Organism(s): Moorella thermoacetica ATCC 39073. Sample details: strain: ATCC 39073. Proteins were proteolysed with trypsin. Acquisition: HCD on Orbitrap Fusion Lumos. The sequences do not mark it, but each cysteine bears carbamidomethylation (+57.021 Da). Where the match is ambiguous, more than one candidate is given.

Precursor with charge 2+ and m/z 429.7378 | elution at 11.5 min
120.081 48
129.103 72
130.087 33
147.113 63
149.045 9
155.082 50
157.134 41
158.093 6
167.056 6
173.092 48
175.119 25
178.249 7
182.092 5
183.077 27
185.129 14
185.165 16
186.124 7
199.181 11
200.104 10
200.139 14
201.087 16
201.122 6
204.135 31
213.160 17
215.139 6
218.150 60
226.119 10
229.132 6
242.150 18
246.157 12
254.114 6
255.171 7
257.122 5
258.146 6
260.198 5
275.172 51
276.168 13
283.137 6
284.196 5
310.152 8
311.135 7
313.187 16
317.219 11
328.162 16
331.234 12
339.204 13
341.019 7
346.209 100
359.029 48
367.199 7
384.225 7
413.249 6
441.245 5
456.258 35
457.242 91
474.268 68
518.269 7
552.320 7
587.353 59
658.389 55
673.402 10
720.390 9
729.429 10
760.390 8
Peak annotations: 129.103 [y1-H2O], 130.087 [y1-NH3], 147.113 [y1], 157.134 [int AL-CO], 173.092 [a2], 183.077 [b2-H2O], 185.129 [int AL], 200.104 [int QA], 200.139 [y2-H2O], 201.087 [b2], 201.122 [y2-NH3], 218.150 [y2], 242.150 [int LQ], 254.114 [b3-H2O], 258.146 [y3-NH3], 275.172 [y3], 313.187 [int ALQ], 328.162 [int QAGA], 346.209 [y4], 367.199 [b4-H2O], 384.225 [int AALQ], 457.242 [y5-NH3], 474.268 [y5], 587.353 [y6], 658.389 [y7], 729.429 [y8]
ID: EAALQAGAK, high, 99%
Modifications: none
Elemental formula: C36H63N11O13
Mass error: +0.4 ppm
Bond coverage: 8 of 8
Observed mass: 857.461 Da